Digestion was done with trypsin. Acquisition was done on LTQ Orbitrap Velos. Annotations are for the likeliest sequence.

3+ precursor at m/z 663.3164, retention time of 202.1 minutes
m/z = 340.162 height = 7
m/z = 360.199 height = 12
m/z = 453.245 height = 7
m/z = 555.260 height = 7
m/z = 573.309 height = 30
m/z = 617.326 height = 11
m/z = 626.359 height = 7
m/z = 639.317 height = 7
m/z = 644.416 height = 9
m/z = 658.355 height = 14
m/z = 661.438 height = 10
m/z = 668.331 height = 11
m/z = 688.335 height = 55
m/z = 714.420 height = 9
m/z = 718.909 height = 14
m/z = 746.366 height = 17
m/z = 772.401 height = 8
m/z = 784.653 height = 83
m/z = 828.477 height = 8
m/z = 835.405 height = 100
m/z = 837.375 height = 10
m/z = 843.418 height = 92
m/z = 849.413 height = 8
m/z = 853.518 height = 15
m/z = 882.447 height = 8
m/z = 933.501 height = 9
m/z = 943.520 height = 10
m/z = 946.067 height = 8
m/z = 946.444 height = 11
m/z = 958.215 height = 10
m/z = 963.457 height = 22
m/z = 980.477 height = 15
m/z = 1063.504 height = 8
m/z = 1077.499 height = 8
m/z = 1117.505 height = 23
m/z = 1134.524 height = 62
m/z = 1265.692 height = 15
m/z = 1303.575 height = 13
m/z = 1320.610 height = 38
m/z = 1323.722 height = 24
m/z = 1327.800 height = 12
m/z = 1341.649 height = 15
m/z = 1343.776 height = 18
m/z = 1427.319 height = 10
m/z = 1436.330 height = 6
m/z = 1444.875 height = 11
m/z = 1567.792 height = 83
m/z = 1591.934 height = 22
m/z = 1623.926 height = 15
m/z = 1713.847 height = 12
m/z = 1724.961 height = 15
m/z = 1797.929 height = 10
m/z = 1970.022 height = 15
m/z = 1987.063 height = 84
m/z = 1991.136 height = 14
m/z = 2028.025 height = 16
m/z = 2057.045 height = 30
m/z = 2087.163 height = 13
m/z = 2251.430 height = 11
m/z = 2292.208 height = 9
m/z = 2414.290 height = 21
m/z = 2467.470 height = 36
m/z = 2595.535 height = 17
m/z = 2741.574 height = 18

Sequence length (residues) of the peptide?
18 residues.

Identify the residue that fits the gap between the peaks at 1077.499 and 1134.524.
Gap: 57.025 | Match: glycine (G) | Residue mass: 57.021

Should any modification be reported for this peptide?
No, none to report.

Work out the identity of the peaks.
835.405 [y7], 1134.524 [y10], 688.335 [y6], 1320.610 [y11], 573.309 [y5], 1117.505 [y10-NH3], 963.457 [y8], 1303.575 [y11-NH3], 360.199 [y3], 946.444 [y8-NH3], 668.331 [b7], 837.375 [b8-NH3], 1077.499 [y9], 555.260 [b6], 340.162 [PNGA internal], 453.245 [PNGAI internal]

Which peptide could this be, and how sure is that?
1. TNPNGAIWGNQFDNVANR [0.99]

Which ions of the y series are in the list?
y3, y5, y6, y7, y8, y9, y10 and y11.

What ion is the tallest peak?
m/z 835.405: y7, the last 7 residues (FDNVANR), charge 1+.